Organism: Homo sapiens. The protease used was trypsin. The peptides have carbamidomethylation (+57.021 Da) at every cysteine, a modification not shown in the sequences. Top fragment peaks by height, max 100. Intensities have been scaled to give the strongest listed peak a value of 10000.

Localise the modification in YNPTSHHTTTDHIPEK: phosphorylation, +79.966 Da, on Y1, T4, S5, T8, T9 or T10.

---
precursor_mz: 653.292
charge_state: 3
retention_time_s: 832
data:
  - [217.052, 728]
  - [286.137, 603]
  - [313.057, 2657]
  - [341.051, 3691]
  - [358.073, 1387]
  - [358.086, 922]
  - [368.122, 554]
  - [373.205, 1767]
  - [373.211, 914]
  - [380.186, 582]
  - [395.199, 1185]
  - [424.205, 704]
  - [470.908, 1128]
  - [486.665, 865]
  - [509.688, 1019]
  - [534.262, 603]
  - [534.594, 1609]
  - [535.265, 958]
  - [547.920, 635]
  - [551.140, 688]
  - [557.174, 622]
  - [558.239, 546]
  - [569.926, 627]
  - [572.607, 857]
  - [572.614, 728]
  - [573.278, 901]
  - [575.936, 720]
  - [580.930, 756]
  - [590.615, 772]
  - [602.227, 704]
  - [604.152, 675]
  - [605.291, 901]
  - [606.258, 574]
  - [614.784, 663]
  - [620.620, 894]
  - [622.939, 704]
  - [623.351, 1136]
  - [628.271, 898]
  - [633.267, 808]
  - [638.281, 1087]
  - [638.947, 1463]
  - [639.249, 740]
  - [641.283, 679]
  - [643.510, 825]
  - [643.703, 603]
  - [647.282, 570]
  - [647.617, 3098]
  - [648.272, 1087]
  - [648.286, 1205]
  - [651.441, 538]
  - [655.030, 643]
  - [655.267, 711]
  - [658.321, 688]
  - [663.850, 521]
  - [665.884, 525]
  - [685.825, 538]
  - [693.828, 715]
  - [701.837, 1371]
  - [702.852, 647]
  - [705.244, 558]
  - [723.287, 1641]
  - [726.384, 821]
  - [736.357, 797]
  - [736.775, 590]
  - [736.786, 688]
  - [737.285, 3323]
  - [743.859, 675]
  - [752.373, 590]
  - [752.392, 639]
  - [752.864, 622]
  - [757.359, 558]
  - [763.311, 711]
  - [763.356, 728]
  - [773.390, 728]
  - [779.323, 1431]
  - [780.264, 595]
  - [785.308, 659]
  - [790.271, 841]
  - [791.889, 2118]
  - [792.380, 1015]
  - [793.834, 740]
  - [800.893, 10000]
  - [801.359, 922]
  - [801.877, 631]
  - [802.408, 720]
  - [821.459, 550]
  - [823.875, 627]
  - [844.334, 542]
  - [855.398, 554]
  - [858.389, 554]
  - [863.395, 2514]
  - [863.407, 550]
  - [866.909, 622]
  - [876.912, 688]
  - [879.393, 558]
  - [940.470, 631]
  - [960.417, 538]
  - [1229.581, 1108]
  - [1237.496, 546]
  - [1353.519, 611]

Assigned site Y1: Y(+79.97)NPTSHHTTTDHIPEK. Y1 fits b2 at 358.086, y13(2+) at 752.373 and y14(2+) at 800.893; the alternative, T4, fails to. The observation of b2 at 358.086, y12(2+) at 701.837 and y14(2+) at 800.893 is consistent with Y1 and inconsistent with S5. ion(s): b2 at 358.086, y12(2+) at 701.837 and y14(2+) at 800.893 | fits: Y1 | does not fit: T8.

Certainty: 0.90
Assignments:
ion	m/z
int. PTS	286.137
b2-NH3	341.051
b2	358.086
y3	373.211
b8(2+)	509.688
y14(3+)	534.262
b10-NH3(2+)	602.227
p-H3PO4(3+)	620.620
y5	623.351
p-H2O(3+)	647.282
p-NH3(3+)	647.617
y11(2+)	658.321
y12(2+)	701.837
b12(2+)	736.786
y13-NH3(2+)	743.859
y13(2+)	752.373
b6	780.264
y14-H2O(2+)	791.889
y14-NH3(2+)	792.380
y14(2+)	800.893
y8	940.470